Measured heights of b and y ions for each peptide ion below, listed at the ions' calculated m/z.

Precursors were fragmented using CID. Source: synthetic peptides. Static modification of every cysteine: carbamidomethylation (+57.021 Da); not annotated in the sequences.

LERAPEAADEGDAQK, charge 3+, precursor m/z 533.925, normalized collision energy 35
200.121=1 b3^2
231.121=1 y4^2
235.640=1 b4^2
243.134=5 b2
275.171=2 y2
284.166=3 b5^2
324.153=2 y6^2
346.208=9 y3
348.687=19 b6^2
381.667=25 y7^2
384.206=43 b7^2
399.235=4 b3
417.185=22 y8^2
419.725=100 b8^2
452.704=14 y9^2
461.235=13 y4
470.272=8 b4
477.238=78 b9^2
518.257=95 y5
541.759=11 b10^2
565.752=4 y11^2
567.325=1 b5
570.270=12 b11^2
601.270=1 y12^2
627.784=11 b12^2
647.299=50 y6
663.302=6 b13^2
679.321=15 y13^2
696.367=25 b6
727.331=36 b14^2
743.842=5 y14^2
762.326=94 y7
767.405=34 b7
833.364=20 y8
838.442=24 b8
904.401=6 y9
953.469=6 b9
1033.443=1 y10
1082.511=1 b10
1130.496=1 y11
1139.533=1 b11

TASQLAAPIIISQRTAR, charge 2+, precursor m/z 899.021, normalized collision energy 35
347.204=8 y3
388.183=6 b4
472.785=5 y8^2
501.267=10 b5
503.305=3 y4
529.327=3 y9^2
572.304=12 b6
577.854=60 y10^2
613.372=42 y11^2
631.363=7 y5
643.341=16 b7
648.891=21 y12^2
705.433=29 y13^2
718.395=23 y6
725.922=3 b14^2
740.394=6 b8
769.462=21 y14^2
776.446=4 b15^2
811.965=2 b16^2
831.480=27 y7
848.497=26 y16^2
853.478=16 b9
944.564=14 y8
966.562=7 b10
1057.648=6 y9
1079.646=7 b11
1154.700=100 y10
1166.678=13 b12
1225.738=30 y11
1294.737=2 b13
1296.775=29 y12
1409.859=7 y13
1450.838=15 b14
1537.917=3 y14
1551.885=10 b15
1622.922=42 b16
1624.949=5 y15

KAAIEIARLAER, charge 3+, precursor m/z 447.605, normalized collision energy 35
136.092=1 b3^2
175.119=2 y1
188.103=1 y3^2
192.634=1 b4^2
200.139=1 b2
244.645=1 y4^2
257.155=1 b5^2
271.176=1 b3
304.162=1 y2
313.697=1 b6^2
322.696=1 y5^2
349.216=1 b7^2
358.214=1 y6^2
375.199=1 y3
384.261=2 b4
414.756=7 y7^2
427.266=1 b8^2
479.277=5 y8^2
483.808=1 b9^2
488.283=1 y4
513.303=1 b5
519.327=1 b10^2
535.819=7 y9^2
571.338=43 y10^2
583.848=4 b11^2
606.857=100 y11^2
626.387=1 b6
644.384=1 y5
697.424=1 b7
715.421=1 y6
957.548=1 y8

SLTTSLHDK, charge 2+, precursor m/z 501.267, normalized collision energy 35
147.113=1 y1
201.123=17 b2
262.140=8 y2
300.161=1 y5^2
302.171=7 b3
350.685=1 y6^2
399.199=7 y3
401.209=62 y7^2
403.219=1 b4
428.214=1 b8^2
457.751=7 y8^2
490.251=1 b5
512.283=6 y4
599.315=20 y5
603.335=1 b6
700.362=35 y6
740.394=9 b7
801.410=100 y7
855.421=6 b8
914.494=1 y8

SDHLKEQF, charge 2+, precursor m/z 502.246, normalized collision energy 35
166.086=3 y1
203.066=1 b2
276.145=4 y4^2
291.156=1 b5^2
294.145=2 y2
332.687=2 y5^2
340.125=12 b3
355.677=2 b6^2
401.216=100 y6^2
419.706=14 b7^2
423.187=2 y3
453.209=21 b4
458.730=5 y7^2
551.282=16 y4
581.304=4 b5
664.366=20 y5
710.347=3 b6
801.425=3 y6
838.405=5 b7

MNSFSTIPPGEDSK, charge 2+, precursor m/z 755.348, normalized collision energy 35
234.145=1 y2
246.091=1 b2
333.123=1 b3
349.172=1 y3
365.174=1 y7^2
472.240=1 y9^2
478.214=1 y4
480.191=1 b4
535.236=1 y5
567.223=1 b5
589.290=1 y11^2
632.289=5 y6
668.271=1 b6
689.828=1 y13^2
729.341=100 y7
781.355=10 b7
842.425=4 y8
878.408=1 b8
943.473=2 y9
975.460=1 b9
1030.505=4 y10
1032.482=1 b10
1161.525=1 b11
1177.573=1 y11
1264.606=1 y12
1276.551=1 b12
1363.583=1 b13
1378.649=1 y13

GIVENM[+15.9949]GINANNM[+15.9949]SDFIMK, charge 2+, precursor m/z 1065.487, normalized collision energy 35
391.237=6 y3
538.306=5 y4
558.247=2 y9^2
650.787=3 y11^2
653.333=3 y5
660.302=5 b6
707.329=3 y12^2
717.324=4 b7
735.839=3 y13^2
740.365=10 y6
809.357=2 y14^2
830.408=9 b8
866.379=10 y15^2
887.400=8 y7
930.900=10 y16^2
944.451=7 b9
980.434=12 y17^2
1001.443=100 y8
1015.488=9 b10
1115.486=22 y9
1129.531=8 b11
1186.523=17 y10
1243.574=2 b12
1300.566=39 y11
1390.609=5 b13
1413.650=6 y12
1470.672=18 y13
1477.641=1 b14
1592.668=3 b15
1617.707=3 y14
1731.750=3 y15
1739.736=4 b16
1852.820=4 b17
1983.861=1 b18

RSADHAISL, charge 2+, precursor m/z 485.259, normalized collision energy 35
132.102=1 y1
219.134=10 y2
244.140=1 b2
284.135=28 b5^2
315.178=1 b3
319.654=100 b6^2
328.174=1 y6^2
332.218=4 y3
363.693=1 y7^2
376.196=67 b7^2
403.255=1 y4
407.209=1 y8^2
419.712=47 b8^2
430.204=6 b4
540.314=2 y5
567.263=10 b5
638.300=23 b6
655.341=1 y6
726.378=1 y7
751.385=14 b7
813.410=1 y8
838.417=1 b8

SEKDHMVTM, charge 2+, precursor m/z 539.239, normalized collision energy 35
217.082=11 b2
230.606=1 b4^2
251.106=57 y2
299.135=2 b5^2
345.177=1 b3
350.174=5 y3
364.655=6 b6^2
367.154=1 y6^2
414.189=18 b7^2
431.202=14 y7^2
460.204=6 b4
464.713=71 b8^2
481.215=4 y4
495.723=2 y8^2
597.263=14 b5
618.274=4 y5
728.303=21 b6
733.301=5 y6
827.372=100 b7
861.396=12 y7
928.419=11 b8
990.438=1 y8